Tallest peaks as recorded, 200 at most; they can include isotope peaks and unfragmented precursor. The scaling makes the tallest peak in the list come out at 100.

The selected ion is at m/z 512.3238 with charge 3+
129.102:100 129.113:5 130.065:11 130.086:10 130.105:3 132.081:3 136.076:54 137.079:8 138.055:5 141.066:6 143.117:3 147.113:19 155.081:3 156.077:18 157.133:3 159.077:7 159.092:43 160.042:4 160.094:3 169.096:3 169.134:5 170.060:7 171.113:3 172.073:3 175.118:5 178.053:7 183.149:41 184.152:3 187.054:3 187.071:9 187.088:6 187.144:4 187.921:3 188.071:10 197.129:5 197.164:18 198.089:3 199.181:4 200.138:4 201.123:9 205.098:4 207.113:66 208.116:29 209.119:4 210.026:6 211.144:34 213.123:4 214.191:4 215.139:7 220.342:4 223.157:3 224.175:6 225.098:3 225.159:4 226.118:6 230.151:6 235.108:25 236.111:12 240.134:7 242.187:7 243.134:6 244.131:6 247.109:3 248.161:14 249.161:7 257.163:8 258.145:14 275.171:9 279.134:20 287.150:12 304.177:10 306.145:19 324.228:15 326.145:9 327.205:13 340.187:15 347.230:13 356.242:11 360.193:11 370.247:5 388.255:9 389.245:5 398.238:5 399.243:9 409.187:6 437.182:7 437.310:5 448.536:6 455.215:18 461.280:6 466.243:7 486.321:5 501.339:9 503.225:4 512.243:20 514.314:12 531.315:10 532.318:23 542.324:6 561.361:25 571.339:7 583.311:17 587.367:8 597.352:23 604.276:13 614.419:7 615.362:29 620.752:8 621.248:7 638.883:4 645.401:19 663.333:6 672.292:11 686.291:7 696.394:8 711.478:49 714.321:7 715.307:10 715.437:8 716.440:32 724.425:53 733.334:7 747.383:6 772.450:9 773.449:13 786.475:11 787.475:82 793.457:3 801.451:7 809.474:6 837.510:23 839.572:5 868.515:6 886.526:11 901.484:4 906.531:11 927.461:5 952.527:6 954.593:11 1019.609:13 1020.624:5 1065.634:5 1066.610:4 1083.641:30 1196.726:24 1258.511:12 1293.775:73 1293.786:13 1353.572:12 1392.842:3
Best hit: KLPLEDKPLLLQK
Probability: 99%
Next best: n/a
Modifications: none
Formula: C72H127N17O19
Explained intensity: 27%
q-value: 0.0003
Measured neutral mass: 1533.950 Da
Annotated peaks: y1-H2O+ 129.102, y1-NH3+ 130.086, y1+ 147.113, a2+ 214.191, b2-H2O+ 224.175, b2-NH3+ 225.159, b2+ 242.187, y2-H2O+ 257.163, y2-NH3+ 258.145, y2+ 275.171, internal-LPL 324.228, b6-NH3++ 340.187, y6++ 356.242, y3-H2O+ 370.247, y3+ 388.255, internal-PLLL 437.310, internal-PLED 455.215, y4+ 501.339, y9++ 542.324, internal-PLEDK 583.311, y5+ 614.419, y11-NH3++ 638.883, b6+ 696.394, y6+ 711.478, y7+ 839.572, y8+ 954.593, y9-H2O+ 1065.634, y9-NH3+ 1066.610, y9+ 1083.641, y10+ 1196.726, y11+ 1293.775

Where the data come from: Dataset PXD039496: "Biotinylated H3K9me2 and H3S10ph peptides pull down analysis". Material from Mus musculus was analysed. Conditions of this sample: strain: EGFP-SSC cell line; material: spermatogonial stem cell lysate; treatment: H3K9me2 peptide bait; time: 48 h differentiation co-culture; extract: biotin-streptavidin peptide pull-down, on-bead digest. The proteins underwent trypsin digestion. Spectrometer: Orbitrap Fusion Lumos. Where isotope peaks gave a fragment's charge, it was converted to its singly charged m/z.